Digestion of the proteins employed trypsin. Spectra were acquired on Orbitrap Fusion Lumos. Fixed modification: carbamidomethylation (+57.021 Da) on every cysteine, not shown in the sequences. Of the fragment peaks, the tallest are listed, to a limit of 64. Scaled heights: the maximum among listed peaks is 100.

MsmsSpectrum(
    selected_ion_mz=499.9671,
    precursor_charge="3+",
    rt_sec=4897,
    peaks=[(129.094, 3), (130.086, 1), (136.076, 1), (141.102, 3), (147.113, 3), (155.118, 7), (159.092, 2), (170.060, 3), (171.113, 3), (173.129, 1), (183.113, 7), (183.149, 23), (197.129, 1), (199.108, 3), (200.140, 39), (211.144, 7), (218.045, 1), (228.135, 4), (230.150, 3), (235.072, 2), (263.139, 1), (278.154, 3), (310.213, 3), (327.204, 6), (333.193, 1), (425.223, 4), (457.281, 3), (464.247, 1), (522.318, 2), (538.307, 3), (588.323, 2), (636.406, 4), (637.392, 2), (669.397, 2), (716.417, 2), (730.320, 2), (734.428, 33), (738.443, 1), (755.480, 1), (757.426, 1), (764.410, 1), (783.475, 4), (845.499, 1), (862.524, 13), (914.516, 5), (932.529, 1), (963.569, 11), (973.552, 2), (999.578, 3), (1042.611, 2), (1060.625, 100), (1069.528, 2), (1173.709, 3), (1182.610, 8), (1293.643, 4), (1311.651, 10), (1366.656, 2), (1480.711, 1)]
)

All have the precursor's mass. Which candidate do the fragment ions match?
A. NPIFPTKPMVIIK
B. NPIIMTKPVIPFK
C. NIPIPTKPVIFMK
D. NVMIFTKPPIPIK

Answer: C
b and y ions that find a matching peak: 2 for A, 3 for B, 10 for C and 1 for D.

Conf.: 99%
Fragment matches: y1-NH3 130.09 | y1 147.11 | internal-PT-CO 171.11 | internal-IP-CO 183.15 | internal-PV 197.13 | internal-PT 199.11 | a2 200.14 | internal-IP 211.14 | b2 228.14 | internal-TK 230.15 | y2 278.15 | internal-PVI 310.21 | internal-PTK 327.20 | y3 425.22 | internal-PVIF 457.28 | y4 538.31 | internal-PVIFM 588.32 | internal-PTKPVI 636.41 | y6 734.43 | y7-NH3 845.50 | y7 862.52 | y8 963.57 | y9-H2O 1042.61 | y9 1060.63 | y10 1173.71